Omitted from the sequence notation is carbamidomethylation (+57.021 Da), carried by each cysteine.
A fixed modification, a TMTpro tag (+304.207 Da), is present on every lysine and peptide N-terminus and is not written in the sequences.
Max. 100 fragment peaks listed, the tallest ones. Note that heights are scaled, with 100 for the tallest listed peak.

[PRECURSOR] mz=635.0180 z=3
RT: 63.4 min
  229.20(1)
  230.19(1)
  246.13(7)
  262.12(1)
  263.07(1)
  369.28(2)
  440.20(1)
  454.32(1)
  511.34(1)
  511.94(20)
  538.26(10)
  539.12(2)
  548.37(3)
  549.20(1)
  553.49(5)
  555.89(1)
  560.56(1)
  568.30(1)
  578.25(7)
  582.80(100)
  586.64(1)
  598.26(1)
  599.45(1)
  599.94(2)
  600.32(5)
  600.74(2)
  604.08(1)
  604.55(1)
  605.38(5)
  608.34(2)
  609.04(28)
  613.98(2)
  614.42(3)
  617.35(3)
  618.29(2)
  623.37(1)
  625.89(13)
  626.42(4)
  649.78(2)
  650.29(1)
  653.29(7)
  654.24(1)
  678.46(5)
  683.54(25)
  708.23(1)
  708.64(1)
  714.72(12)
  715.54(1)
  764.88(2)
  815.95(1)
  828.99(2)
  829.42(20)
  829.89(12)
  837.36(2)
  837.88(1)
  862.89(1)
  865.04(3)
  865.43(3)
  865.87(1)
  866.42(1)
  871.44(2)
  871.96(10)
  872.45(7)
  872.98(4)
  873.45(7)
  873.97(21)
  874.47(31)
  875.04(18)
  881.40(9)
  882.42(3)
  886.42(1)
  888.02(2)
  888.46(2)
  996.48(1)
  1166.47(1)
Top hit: KGLDLDDYEAR
Estimated confidence: 99%
PTMs: only the fixed ones
Formula: C71[13C]14H137N17[15N]4O27
Calculated mass: 1902.0344 Da
Precursor error: -1.2 ppm
Source protein: AB hydrolase-1 domain-containing protein (KY5_1468, A0A291Q4R1)
Taxon: Streptomyces formicae
Precursor neutral mass: 1902.032 Da
Termini: one end was not made by the enzyme
Explained peaks:
246.13,y2
538.26,y4
653.29,y5
881.40,y7
369.28,b1++
511.94,b4++
625.89,b6++
683.54,b7++
764.88,b8++
829.42,b9++
865.04,b10++
539.12,y4 13C
654.24,y5 13C
882.42,y7 13C

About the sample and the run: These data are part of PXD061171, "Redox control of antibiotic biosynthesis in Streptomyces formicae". Organism: Streptomyces formicae. Sample details: material: whole-cell biomass; medium: SFM agar; time: 5 days growth. The proteins had been digested by trypsin. How were the spectra acquired? On Orbitrap Eclipse, using CID. Low-resolution MS/MS; allow 0.5 m/z on fragment masses.